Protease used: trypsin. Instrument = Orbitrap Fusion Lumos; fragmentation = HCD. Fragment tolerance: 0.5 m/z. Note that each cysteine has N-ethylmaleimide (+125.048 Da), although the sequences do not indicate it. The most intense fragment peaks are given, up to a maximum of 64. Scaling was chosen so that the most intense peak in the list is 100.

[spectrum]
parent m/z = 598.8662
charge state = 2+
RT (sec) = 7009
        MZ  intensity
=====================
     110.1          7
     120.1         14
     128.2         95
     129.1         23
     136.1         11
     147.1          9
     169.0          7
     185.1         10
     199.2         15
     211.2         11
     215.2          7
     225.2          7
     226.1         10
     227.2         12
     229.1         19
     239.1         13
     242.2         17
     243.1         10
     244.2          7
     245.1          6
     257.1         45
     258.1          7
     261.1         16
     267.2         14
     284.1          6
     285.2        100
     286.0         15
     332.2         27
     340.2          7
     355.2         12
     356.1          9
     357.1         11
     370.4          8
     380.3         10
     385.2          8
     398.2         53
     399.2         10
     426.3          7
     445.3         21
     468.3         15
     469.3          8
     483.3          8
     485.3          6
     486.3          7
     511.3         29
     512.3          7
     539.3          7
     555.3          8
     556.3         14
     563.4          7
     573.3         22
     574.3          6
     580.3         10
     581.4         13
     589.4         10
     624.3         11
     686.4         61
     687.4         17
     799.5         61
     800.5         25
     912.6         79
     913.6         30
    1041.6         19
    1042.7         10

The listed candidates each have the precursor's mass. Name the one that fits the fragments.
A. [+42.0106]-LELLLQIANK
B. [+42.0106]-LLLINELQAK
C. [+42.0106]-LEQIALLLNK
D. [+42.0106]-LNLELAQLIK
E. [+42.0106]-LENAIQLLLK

A, [+42.0106]-LELLLQIANK. Per candidate, the matched b and y ions number 13 for A, 2 for B, 5 for C, 3 for D and 6 for E.

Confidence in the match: very likely
Explained peaks: 285.2 b2 | 128.2 a1 | 912.6 y8 | 799.5 y7 | 686.4 y6 | 398.2 b3 | 257.1 a2 | 913.6 y8 isotope | 511.3 b4 | 332.2 y3 | 800.5 y7 isotope | 573.3 y5 | 445.3 y4 | 1041.6 y9 | 687.4 y6 isotope | 261.1 y2 | 267.2 b2-H2O | 556.3 y5-NH3 | 624.3 b5 | 380.3 b3-H2O | 399.2 b3 isotope | 1042.7 y9 isotope | 147.1 y1 | 483.3 a4 | 512.3 b4 isotope | 574.3 y5 isotope